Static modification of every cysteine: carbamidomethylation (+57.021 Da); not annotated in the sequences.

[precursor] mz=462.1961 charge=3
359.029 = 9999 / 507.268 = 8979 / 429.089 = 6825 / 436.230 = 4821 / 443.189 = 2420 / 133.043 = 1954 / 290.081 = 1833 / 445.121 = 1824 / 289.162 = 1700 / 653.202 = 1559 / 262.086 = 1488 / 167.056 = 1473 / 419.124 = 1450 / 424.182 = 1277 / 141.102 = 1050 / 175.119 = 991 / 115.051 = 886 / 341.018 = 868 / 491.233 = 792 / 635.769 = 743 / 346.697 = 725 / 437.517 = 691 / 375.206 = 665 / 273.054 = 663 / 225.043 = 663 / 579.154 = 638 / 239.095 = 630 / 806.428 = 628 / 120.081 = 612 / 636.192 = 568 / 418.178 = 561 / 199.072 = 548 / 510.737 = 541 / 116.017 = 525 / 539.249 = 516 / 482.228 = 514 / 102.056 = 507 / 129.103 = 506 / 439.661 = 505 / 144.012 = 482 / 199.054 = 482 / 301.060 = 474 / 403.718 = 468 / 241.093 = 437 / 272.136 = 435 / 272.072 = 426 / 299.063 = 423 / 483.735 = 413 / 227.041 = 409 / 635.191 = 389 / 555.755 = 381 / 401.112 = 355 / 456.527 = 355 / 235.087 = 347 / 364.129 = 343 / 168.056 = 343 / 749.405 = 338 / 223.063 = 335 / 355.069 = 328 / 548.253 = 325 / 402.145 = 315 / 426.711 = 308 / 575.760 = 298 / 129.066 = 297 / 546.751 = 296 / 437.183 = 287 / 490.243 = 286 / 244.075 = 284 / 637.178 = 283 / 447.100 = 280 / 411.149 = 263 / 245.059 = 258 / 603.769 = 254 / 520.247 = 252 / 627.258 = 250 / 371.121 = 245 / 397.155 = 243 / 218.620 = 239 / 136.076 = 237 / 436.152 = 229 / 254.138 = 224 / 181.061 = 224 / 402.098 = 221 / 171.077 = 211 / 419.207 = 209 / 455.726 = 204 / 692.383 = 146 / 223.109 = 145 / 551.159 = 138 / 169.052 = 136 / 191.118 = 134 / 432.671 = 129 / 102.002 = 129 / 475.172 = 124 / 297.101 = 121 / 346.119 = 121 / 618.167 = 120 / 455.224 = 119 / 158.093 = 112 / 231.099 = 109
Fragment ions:
102.056: imm(E)
120.081: imm(F)
133.043: imm(C(cam))
158.093: y1-17
175.119: y1
218.620: y3^2
254.138: y4^2
272.136: y2-17
289.162: y2
346.697: y6^2
401.112: internal-CEE-18
419.124: internal-CEE
419.207: y3-17
424.182: y10^3
426.711: y7^2
436.230: y3
439.661: b7^2
482.228: y8-18^2
490.243: y4-17
491.233: y8^2
507.268: y4
546.751: y9-18^2
555.755: y9^2
579.154: internal-CEEC
627.258: y10-17^2
635.769: y10^2
692.383: y6
Peptide: NCEECGKAFNR
ID confidence: good, 95%
Elemental formula: C54H85N19O20S2 | Monoisotopic mass: 1383.5660 Da | Bonds covered: 9 of 10 | Residues whose order the peaks leave open: G6-K7

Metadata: Source organism: Homo sapiens. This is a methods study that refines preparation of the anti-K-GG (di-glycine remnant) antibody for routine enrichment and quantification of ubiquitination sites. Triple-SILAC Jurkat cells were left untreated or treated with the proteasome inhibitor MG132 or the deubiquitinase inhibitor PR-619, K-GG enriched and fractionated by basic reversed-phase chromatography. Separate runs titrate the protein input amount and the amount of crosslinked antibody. The fragments were produced by HCD.